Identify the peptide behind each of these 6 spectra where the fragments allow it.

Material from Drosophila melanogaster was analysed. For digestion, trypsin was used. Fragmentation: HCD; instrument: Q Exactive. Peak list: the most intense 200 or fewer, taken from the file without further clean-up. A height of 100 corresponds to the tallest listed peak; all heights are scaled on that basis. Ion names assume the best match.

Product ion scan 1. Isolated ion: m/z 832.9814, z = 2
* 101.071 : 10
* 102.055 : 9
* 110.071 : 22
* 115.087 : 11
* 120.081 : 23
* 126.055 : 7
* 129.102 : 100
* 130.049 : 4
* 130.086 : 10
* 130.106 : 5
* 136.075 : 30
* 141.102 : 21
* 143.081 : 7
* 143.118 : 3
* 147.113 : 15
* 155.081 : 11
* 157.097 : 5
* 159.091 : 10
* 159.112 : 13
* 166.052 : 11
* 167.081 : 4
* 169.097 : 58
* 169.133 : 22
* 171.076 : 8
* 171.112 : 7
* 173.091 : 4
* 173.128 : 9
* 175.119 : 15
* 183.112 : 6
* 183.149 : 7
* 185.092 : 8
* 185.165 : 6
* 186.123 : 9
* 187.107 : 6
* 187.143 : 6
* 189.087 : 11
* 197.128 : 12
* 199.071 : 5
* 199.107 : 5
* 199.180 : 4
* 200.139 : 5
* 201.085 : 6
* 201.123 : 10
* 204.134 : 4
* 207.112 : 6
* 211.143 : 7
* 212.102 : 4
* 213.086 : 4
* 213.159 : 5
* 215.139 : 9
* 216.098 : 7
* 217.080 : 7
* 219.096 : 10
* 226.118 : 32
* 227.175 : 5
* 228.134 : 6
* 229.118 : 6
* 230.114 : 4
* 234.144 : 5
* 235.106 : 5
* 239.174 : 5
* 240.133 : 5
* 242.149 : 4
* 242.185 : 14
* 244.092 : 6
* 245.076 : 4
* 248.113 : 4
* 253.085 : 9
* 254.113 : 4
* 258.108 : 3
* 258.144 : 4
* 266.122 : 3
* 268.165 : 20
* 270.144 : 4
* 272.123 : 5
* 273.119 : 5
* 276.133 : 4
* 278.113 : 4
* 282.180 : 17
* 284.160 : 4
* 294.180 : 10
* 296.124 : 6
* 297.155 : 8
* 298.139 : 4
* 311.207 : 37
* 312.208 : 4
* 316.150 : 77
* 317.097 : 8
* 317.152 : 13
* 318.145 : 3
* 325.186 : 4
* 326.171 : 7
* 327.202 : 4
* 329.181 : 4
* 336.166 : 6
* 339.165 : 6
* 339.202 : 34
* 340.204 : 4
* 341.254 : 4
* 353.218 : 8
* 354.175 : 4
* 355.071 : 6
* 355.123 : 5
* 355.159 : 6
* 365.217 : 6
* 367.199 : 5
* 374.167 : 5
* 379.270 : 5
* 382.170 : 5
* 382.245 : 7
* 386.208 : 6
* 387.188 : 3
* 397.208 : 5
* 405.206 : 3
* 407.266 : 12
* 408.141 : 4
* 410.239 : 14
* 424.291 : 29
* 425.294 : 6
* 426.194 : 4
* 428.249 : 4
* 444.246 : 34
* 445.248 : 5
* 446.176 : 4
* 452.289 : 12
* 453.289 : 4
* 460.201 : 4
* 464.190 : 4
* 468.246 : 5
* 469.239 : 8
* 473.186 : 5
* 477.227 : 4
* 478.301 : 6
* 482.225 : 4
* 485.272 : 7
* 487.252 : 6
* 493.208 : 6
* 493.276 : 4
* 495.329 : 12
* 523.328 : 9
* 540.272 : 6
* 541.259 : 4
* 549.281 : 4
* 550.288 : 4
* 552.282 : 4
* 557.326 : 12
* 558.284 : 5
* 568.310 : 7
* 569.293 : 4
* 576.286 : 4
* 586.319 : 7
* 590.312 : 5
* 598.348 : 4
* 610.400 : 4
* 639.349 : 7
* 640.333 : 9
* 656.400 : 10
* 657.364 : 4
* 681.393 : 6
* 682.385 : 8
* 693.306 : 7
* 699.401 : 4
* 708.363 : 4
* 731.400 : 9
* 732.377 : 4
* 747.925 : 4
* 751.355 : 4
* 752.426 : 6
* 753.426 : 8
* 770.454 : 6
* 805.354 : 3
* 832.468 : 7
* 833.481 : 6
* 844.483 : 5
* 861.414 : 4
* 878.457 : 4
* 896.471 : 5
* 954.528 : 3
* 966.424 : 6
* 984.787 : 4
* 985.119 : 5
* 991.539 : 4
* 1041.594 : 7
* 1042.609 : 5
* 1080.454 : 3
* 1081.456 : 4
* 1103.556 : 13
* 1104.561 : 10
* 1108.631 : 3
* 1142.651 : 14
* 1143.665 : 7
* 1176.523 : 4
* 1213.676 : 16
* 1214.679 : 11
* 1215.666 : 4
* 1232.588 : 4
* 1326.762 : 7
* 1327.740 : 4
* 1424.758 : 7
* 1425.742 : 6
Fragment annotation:
immonium E 102.06
y1-H2O 130.05
a2 143.12
b2 171.11
y2-H2O 201.09
int. ATG-H2O 212.10
y2 219.10
int. GPA 226.12
int. ATG 230.11
b3 268.17
int. TGN 273.12
int. PAL 282.18
y3-H2O 298.14
a4 311.21
a4 iso1 312.21
y3 316.15
y3 iso1 317.15
int. NTI 329.18
b4 339.20
b4 iso1 340.20
int. VLK 341.25
int. PALA 353.22
int. TGNT 374.17
a5 424.29
a5 iso1 425.29
int. NTIV 428.25
y4 444.25
y4 iso1 445.25
b5 452.29
b5 iso1 453.29
a6 495.33
b6 523.33
y5 557.33
y6 656.40
b8 681.39
y14 2+ 699.40
y15 2+ 747.93
y10 1041.59
b12 1108.63
y11 1142.65
y12 1213.68
y12 iso1 1214.68
y13 1326.76
Top hit: LGPALATGNTIVLKPAE
Confidence: 0.99
Precursor error: -1.6 ppm | Backbone bonds with an ion: 12 of 16 | Measured neutral mass: 1663.948 Da

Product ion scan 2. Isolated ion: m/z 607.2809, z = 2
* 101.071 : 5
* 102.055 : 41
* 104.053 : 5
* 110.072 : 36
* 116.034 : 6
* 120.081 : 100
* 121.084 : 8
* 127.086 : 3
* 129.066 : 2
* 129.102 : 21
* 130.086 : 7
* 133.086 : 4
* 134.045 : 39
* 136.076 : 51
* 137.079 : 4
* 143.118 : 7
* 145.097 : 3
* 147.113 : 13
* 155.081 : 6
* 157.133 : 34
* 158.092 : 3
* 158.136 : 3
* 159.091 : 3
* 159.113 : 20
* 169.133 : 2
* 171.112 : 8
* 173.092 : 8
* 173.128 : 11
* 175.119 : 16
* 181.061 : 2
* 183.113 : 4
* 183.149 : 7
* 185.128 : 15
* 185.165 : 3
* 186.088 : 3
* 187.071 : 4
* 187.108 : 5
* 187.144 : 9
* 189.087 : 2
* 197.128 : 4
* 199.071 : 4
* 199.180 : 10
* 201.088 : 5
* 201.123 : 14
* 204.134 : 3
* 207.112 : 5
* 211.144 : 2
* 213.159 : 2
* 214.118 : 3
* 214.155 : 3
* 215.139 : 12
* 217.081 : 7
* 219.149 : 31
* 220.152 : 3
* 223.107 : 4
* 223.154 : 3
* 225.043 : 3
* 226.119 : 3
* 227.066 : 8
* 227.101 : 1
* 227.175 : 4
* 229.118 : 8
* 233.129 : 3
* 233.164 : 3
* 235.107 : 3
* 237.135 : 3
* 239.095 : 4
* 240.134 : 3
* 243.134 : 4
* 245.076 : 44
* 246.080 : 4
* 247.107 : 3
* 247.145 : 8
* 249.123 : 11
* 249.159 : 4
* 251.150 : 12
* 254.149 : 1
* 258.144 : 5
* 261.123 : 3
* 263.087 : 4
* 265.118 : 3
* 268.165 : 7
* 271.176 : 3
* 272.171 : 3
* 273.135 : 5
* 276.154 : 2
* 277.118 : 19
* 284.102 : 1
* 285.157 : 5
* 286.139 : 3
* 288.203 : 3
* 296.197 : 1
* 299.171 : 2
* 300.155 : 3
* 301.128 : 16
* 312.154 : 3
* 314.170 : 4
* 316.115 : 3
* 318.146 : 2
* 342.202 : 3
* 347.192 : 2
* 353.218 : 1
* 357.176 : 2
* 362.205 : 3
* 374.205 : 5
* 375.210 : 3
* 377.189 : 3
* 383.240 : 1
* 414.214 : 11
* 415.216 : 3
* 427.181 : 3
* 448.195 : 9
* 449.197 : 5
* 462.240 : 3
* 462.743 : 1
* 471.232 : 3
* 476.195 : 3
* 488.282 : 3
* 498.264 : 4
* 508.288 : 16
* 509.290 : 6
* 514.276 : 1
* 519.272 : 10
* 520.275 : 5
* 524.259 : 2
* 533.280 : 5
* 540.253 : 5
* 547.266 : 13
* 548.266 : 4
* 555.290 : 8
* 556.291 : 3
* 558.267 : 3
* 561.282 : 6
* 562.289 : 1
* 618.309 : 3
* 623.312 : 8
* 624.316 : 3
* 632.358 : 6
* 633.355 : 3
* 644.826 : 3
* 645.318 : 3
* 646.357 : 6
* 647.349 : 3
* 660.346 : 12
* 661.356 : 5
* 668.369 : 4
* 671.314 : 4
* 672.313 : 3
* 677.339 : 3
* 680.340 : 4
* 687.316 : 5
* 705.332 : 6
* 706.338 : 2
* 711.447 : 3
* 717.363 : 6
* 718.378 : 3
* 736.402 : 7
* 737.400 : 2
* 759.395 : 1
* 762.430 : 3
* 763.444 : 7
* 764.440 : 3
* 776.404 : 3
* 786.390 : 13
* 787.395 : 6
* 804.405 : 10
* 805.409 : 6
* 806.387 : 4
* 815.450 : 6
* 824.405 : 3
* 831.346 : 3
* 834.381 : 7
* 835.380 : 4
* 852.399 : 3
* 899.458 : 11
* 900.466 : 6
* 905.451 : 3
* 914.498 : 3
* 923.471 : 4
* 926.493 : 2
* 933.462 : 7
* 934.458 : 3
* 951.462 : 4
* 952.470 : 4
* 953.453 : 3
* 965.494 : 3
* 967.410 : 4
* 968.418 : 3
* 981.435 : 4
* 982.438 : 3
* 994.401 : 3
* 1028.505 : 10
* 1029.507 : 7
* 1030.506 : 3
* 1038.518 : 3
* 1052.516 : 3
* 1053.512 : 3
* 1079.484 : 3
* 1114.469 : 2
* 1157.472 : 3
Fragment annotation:
immonium E 102.06
immonium H 110.07
y1-H2O 116.03
immonium F 120.08
immonium F iso1 121.08
y1 134.05
immonium Y 136.08
immonium Y iso1 137.08
a2 219.15
a2 iso1 220.15
int. LGS-H2O 240.13
y2-H2O 245.08
y2-H2O iso1 246.08
b2 247.15
int. LGS 258.14
y2 263.09
int. YHL 414.21
int. YHL iso1 415.22
int. FYH 448.20
int. FYH iso1 449.20
int. YHLG 471.23
a4 519.27
a4 iso1 520.28
b4 547.27
b4 iso1 548.27
int. FYHL 561.28
int. FYHL iso1 562.29
a5 632.36
b5 660.35
b6 717.36
a7 776.40
b7-H2O 786.39
b7-H2O iso1 787.40
b7 804.41
b7 iso1 805.41
a8 923.47
b8-H2O 933.46
b8-H2O iso1 934.46
b8 951.46
b8 iso1 952.47
y8 967.41
y8 iso1 968.42
y9 1114.47
Top hit: VFYHLGSFED
Confidence: 0.99
Precursor error: +1.7 ppm | Backbone bonds with an ion: 8 of 9 | Protein match: 26S proteasome non-ATPase regulatory subunit 1 (Rpn2, Q9V3P6) | Measured neutral mass: 1212.547 Da

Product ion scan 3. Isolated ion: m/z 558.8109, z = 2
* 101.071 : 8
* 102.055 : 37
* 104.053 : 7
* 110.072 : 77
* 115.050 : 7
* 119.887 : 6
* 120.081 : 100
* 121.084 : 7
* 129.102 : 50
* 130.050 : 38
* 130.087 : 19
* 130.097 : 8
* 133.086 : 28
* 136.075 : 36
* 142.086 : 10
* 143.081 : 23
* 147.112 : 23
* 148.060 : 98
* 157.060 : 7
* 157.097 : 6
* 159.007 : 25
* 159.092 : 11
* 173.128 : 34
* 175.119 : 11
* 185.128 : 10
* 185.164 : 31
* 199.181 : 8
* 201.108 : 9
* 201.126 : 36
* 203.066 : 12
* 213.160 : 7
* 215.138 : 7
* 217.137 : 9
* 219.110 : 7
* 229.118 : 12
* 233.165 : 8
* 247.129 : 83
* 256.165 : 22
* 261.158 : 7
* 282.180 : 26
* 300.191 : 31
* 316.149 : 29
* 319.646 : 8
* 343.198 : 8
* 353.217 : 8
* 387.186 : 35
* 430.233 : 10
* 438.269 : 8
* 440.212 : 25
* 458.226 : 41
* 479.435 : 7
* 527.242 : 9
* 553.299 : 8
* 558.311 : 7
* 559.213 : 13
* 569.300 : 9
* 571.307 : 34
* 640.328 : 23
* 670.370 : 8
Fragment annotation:
immonium E 102.06
y1-H2O 130.05
y1 148.06
b2 203.07
y2-H2O 229.12
y2 247.13
int. LAA 256.17
int. LVS-H2O 282.18
int. LVS 300.19
b3 316.15
b4 387.19
b5-H2O 440.21
b5 458.23
b6-H2O 553.30
b6 571.31
b7 670.37
Top hit: SDLAALVSLVE
Confidence: 0.99
Precursor error: -0.1 ppm | Backbone bonds with an ion: 8 of 10 | Protein match: Anastral spindle 2, isoform A (ana2, Q9XZ31) | Measured neutral mass: 1115.607 Da

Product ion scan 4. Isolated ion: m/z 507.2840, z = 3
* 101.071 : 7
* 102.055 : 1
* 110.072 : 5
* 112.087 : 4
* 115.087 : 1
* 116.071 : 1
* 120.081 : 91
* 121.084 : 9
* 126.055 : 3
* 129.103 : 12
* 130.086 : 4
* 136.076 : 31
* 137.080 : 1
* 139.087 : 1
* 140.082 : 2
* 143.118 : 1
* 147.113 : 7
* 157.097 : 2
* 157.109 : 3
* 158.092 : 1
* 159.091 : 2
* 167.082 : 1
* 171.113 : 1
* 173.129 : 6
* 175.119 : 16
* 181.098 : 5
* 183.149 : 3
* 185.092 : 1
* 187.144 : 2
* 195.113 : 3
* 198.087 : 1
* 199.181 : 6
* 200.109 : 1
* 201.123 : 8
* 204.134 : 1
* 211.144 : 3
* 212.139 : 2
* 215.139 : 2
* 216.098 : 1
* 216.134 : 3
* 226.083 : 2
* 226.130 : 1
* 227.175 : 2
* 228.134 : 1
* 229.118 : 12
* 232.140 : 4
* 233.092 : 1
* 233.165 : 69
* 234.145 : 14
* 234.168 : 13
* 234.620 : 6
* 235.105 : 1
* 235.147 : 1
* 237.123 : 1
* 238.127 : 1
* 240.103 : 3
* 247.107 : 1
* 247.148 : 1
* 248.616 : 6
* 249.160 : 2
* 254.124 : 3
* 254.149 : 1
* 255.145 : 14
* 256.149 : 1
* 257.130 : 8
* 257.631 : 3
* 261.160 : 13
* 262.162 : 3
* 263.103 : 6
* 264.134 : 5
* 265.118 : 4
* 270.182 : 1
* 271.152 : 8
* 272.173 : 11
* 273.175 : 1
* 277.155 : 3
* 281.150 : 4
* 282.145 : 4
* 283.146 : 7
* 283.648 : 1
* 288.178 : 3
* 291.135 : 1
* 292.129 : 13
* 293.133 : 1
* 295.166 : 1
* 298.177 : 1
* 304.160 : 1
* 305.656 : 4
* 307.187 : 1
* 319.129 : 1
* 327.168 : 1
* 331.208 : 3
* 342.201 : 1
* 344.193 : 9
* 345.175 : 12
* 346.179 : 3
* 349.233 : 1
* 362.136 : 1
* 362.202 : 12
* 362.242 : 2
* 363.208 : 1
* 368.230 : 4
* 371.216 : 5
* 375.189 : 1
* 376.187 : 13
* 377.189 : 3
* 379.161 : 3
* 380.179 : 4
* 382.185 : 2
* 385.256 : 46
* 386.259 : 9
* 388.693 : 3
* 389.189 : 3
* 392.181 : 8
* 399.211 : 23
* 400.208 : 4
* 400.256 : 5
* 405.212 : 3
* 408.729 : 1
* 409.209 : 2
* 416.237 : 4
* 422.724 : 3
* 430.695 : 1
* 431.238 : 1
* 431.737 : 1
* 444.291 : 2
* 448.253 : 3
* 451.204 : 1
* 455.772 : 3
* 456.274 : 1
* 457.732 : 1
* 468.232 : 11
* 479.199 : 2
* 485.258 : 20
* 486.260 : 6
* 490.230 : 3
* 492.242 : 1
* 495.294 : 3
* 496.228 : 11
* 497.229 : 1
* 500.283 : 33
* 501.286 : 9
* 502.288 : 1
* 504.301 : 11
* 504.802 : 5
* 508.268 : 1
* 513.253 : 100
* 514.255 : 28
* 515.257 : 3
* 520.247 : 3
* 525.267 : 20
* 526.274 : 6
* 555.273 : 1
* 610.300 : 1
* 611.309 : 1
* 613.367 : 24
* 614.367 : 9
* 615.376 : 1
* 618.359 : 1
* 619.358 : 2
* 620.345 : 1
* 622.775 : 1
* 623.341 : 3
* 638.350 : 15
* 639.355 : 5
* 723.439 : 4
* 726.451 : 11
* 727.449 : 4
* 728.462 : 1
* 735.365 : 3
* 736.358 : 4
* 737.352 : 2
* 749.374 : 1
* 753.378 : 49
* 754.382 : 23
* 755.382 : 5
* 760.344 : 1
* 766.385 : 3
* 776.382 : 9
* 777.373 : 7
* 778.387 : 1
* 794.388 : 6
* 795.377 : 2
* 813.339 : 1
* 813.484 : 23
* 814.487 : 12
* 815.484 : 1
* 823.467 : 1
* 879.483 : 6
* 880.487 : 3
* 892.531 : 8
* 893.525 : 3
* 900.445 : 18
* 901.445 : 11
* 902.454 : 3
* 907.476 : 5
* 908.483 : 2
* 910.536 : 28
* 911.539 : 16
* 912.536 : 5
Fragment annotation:
immonium Q 101.07
immonium R-NH3 112.09
int. PS-CO 157.10
y1-H2O 157.11
y1-NH3 158.09
int. PS-H2O 167.08
int. SL-CO 173.13
y1 175.12
int. LP-CO 183.15
int. PS 185.09
int. PP 195.11
int. LL-CO 199.18
b3 2+ 200.11
int. SL 201.12
int. LP 211.14
int. LL 227.18
int. LD 229.12
b4-NH3 2+ 248.62
b2-NH3 254.12
y2-NH3 255.15
y2-NH3 iso1 256.15
b4 2+ 257.13
b4 2+ iso1 257.63
int. PPS-H2O 264.13
b2 271.15
y2 272.17
y2 iso1 273.18
int. PPS 282.15
int. PSL 298.18
b5 2+ 305.66
y5 2+ 307.19
int. LLD 342.20
b6-H2O 2+ 345.18
y3-NH3 368.23
a3 371.22
b3-NH3 382.19
y3 385.26
y3 iso1 386.26
b7-H2O 2+ 388.69
b7-NH3 2+ 389.19
b3 399.21
y8 2+ 455.77
y8 2+ iso1 456.27
a4 485.26
a4 iso1 486.26
y9-H2O 2+ 495.29
b4-NH3 496.23
b4-NH3 iso1 497.23
y4 500.28
y4 iso1 501.29
y4 iso2 502.29
y9 2+ 504.30
y9 2+ iso1 504.80
b4 513.25
b4 iso1 514.26
b4 iso2 515.26
b5 610.30
y5 613.37
y5 iso1 614.37
y5 iso2 615.38
int. PPSLLD 623.34
y6 726.45
y6 iso1 727.45
b7-H2O 776.38
b7 794.39
y7 813.48
y7 iso1 814.49
y7 iso2 815.48
a8 879.48
a8 iso1 880.49
y8-H2O 892.53
b8 907.48
b8 iso1 908.48
y8 910.54
y8 iso1 911.54
y8 iso2 912.54
Top hit: RNQNPPSLLDLPR
Confidence: 0.99
Precursor error: +2.3 ppm | Backbone bonds with an ion: 11 of 12 | Measured neutral mass: 1518.830 Da

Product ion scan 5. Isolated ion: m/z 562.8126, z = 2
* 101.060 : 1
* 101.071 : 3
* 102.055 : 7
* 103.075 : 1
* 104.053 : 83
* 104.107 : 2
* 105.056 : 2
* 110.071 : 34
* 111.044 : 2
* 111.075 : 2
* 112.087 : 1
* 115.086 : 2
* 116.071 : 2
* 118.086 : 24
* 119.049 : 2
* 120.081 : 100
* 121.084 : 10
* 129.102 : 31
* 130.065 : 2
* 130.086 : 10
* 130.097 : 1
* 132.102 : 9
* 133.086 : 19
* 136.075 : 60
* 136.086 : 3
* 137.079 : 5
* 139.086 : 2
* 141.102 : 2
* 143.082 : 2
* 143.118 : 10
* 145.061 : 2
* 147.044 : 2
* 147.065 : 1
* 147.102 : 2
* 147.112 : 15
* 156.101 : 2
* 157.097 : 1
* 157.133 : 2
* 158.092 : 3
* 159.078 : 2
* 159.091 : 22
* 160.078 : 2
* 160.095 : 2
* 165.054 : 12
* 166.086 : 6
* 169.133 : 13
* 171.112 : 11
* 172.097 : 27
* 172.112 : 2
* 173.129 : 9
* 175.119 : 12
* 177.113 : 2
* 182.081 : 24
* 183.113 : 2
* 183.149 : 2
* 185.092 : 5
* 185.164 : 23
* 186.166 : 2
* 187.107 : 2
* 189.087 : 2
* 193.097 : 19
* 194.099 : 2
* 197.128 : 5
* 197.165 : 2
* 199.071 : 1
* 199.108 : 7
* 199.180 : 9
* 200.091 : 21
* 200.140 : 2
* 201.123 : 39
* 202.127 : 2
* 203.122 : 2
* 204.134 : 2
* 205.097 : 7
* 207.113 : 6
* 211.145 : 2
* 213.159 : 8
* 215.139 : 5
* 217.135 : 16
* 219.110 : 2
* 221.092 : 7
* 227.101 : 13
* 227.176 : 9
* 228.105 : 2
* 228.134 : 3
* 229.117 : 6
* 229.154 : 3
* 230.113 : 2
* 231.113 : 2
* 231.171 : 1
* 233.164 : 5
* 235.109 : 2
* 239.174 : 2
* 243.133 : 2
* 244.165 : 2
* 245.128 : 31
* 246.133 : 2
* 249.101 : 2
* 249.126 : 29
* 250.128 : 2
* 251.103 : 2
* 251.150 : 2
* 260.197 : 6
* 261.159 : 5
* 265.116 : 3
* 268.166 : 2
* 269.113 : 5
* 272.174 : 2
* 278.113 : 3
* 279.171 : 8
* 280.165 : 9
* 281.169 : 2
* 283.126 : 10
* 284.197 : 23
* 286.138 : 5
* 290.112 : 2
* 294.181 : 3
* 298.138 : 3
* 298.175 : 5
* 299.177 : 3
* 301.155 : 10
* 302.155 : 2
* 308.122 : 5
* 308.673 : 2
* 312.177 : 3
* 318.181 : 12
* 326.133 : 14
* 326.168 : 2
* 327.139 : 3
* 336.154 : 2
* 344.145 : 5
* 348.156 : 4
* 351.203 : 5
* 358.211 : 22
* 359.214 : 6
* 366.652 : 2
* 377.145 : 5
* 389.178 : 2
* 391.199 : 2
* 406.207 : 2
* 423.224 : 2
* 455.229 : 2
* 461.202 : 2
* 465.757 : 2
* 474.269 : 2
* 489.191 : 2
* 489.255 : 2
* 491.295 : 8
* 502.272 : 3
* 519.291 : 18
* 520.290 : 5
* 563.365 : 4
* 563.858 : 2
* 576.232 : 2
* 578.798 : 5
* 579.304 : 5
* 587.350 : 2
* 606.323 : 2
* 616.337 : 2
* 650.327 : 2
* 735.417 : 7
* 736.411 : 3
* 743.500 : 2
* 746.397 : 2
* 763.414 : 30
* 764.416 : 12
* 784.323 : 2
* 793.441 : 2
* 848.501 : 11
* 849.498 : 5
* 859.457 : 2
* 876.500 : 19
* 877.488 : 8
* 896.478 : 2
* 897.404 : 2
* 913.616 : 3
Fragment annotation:
immonium M 104.05
immonium M iso1 105.06
y1 118.09
immonium F 120.08
immonium F iso1 121.08
immonium Y 136.08
immonium Y iso1 137.08
y2-H2O 231.11
y2 249.13
y2 iso1 250.13
b5 2+ 308.67
int. LPF 358.21
int. LPF iso1 359.21
b3-NH3 389.18
int. YNL 391.20
b3 406.21
int. PFLM 489.26
a4 491.30
b4-NH3 502.27
b4 519.29
b4 iso1 520.29
y5 606.32
b5 616.34
a6 735.42
b6-NH3 746.40
b6 763.41
b6 iso1 764.42
a7 848.50
a7 iso1 849.50
b7-NH3 859.46
b7 876.50
Top hit: KYNLPFLMV
Confidence: 0.70
Measured neutral mass: 1123.611 Da

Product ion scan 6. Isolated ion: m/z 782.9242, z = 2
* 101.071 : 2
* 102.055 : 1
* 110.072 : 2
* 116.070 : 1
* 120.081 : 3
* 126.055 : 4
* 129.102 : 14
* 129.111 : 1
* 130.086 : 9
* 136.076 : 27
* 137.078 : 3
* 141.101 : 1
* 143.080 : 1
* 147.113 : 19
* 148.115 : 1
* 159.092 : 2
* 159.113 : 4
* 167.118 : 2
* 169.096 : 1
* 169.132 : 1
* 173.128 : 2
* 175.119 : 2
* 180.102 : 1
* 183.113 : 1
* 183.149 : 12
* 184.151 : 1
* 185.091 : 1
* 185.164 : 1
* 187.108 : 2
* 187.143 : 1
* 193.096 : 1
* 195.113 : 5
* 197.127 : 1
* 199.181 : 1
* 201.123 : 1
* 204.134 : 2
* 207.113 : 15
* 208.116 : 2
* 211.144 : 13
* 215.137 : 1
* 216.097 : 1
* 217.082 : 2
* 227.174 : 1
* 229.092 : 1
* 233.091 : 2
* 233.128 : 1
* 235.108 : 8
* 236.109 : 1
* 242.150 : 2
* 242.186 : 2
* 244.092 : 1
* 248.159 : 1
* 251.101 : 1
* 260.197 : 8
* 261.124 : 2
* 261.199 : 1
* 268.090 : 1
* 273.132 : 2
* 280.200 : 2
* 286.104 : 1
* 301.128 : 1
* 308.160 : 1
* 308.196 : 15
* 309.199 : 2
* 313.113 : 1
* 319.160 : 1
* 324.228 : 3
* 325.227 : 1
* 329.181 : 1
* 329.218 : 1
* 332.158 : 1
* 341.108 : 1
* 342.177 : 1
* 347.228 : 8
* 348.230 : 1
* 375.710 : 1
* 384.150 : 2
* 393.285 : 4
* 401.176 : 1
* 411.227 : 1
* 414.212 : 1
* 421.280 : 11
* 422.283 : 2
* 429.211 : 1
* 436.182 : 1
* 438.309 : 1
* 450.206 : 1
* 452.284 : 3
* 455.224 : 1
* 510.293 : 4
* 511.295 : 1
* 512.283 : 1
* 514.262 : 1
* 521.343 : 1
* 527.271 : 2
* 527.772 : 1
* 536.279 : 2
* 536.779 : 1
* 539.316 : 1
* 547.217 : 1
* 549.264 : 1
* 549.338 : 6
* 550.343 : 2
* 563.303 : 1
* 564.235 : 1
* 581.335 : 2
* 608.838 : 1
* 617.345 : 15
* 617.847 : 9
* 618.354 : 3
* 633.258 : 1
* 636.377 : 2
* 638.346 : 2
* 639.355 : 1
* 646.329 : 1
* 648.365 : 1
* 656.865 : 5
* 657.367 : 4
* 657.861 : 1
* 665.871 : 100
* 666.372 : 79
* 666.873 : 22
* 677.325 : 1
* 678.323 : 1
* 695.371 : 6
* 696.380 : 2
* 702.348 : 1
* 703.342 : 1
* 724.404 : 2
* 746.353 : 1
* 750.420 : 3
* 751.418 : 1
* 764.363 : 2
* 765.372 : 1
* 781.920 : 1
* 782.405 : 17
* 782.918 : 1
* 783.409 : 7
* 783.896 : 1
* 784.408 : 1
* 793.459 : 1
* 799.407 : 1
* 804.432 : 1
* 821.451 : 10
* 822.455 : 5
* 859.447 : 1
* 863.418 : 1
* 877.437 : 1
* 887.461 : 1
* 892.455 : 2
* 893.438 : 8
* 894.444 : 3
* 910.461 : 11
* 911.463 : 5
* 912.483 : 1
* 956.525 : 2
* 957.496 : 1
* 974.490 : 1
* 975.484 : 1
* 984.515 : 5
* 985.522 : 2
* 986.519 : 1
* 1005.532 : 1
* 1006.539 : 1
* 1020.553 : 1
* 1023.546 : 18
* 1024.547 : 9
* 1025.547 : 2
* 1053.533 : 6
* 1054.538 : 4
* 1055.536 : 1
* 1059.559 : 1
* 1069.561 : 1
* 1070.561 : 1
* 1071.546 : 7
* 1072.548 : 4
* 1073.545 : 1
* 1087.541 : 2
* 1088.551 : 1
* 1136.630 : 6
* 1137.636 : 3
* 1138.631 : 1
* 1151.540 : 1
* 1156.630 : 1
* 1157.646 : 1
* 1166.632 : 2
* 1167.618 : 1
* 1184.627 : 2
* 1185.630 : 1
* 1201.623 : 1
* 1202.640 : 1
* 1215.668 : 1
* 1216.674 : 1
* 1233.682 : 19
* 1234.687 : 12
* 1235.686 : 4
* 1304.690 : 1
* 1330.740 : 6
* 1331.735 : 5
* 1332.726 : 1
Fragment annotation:
immonium Q 101.07
y1-H2O 129.10
y1-NH3 130.09
immonium Y 136.08
immonium Y iso1 137.08
y1 147.11
y1 iso1 148.12
int. PP-CO 167.12
int. SL-CO 173.13
int. SL-H2O 183.11
int. PI-CO 183.15
int. PI-CO iso1 184.15
int. PP 195.11
int. II-CO 199.18
int. SL 201.12
a2 207.11
a2 iso1 208.12
int. PI 211.14
int. QS 216.10
int. II 227.17
int. YS-H2O 233.09
int. YP-CO 233.13
b2 235.11
b2 iso1 236.11
int. IQ 242.15
y2-H2O 242.19
int. YS 251.10
y2 260.20
int. YP 261.12
y2 iso1 261.20
int. PPI 308.20
int. PPI iso1 309.20
int. PII 324.23
int. IQS 329.18
y3-H2O 329.22
b3 332.16
y3 347.23
y3 iso1 348.23
int. PPII 421.28
int. PPII iso1 422.28
b4 429.21
int. PIIQ 452.28
y4 510.29
y4 iso1 511.30
int. PIIQS 539.32
int. PPIIQ 549.34
int. PPIIQ iso1 550.34
y12 2+ 617.35
y12 2+ iso1 617.85
y12 2+ iso2 618.35
y6 638.35
y6 iso1 639.36
y13-H2O 2+ 656.87
y13-H2O 2+ iso1 657.37
y13 2+ 665.87
y13 2+ iso1 666.37
y13 2+ iso2 666.87
y7 695.37
y7 iso1 696.38
p 2+ 782.92
y9-H2O 892.46
y9-NH3 893.44
y9-NH3 iso1 894.44
y9 910.46
y9 iso1 911.46
a10 956.53
b10 984.52
b10 iso1 985.52
b10 iso2 986.52
y10-H2O 1005.53
y10-H2O iso1 1006.54
y10 1023.55
y10 iso1 1024.55
y10 iso2 1025.55
y11 1136.63
y11 iso1 1137.64
y11 iso2 1138.63
y12-H2O 1215.67
y12-H2O iso1 1216.67
y12 1233.68
y12 iso1 1234.69
y12 iso2 1235.69
y13 1330.74
y13 iso1 1331.74
Top hit: AYPPIIQSGGAYSLK
Confidence: 0.99
Precursor error: +2.7 ppm | Backbone bonds with an ion: 12 of 14 | Protein match: FACT complex subunit spt16 (dre4, Q8IRG6) | Measured neutral mass: 1563.834 Da